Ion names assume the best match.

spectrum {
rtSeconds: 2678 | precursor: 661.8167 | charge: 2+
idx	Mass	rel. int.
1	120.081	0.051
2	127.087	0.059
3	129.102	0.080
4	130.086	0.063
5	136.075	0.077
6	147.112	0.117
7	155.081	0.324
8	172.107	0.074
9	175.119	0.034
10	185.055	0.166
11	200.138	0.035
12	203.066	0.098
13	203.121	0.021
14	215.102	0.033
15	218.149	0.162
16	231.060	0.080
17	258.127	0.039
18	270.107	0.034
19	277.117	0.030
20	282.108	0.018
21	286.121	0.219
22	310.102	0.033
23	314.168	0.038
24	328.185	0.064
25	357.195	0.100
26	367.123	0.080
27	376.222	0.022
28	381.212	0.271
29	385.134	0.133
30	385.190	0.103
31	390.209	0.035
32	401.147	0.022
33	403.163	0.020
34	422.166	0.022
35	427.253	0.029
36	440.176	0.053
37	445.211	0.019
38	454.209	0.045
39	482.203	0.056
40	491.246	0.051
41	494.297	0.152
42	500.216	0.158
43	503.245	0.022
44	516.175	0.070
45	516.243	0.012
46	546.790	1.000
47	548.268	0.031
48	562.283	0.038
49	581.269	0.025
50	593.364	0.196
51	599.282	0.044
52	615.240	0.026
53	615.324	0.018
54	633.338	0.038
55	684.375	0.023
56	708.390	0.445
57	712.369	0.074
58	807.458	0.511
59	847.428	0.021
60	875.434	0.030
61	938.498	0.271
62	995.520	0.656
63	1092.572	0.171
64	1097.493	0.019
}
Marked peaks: 147.112 -> y1 +K | 218.149 -> y2 +A | 381.212 -> y3 +Y | 494.297 -> y4 +L | 593.364 -> y5 +V | 708.390 -> y6 +D | 807.458 -> y7 +V | 938.498 -> y8 +M | 995.520 -> y9 +G | 1092.572 -> y10 +P | 546.790 -> y10++ | 231.060 -> b2 +DD | 385.134 -> b4 +PG | 516.175 -> b5 +M | 615.240 -> b6 +V | 129.102 -> y1-H2O | 130.086 -> y1-NH3 | 200.138 -> y2-H2O | 310.102 -> b3-H2O | 367.123 -> b4-H2O | 203.066 -> a2 | 127.087 -> internal-PG-CO | 155.081 -> internal-PG | 215.102 -> internal-VD | 270.107 -> internal-DPG | 286.121 -> internal-PGM | 314.168 -> internal-VDV | 328.185 -> internal-DVL | 376.222 -> internal-VLY | 385.190 -> internal-PGMV | 401.147 -> internal-DPGM | 403.163 -> internal-GMVD | 427.253 -> internal-VDVL | 445.211 -> internal-MVDV | 491.246 -> internal-DVLY | 500.216 -> internal-PGMVD | 599.282 -> internal-PGMVDV | 136.075 -> imm(Y)
Top candidate: DDPGMVDVLYAK (confident)
PTMs: none
Chemical formula: C58H91N13O20S
Explained intensity: 85%
Protein's organism: Homo sapiens
Neutral mass: 1321.619 Da

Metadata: The sample comes from Homo sapiens. The fragmentation method was HCD.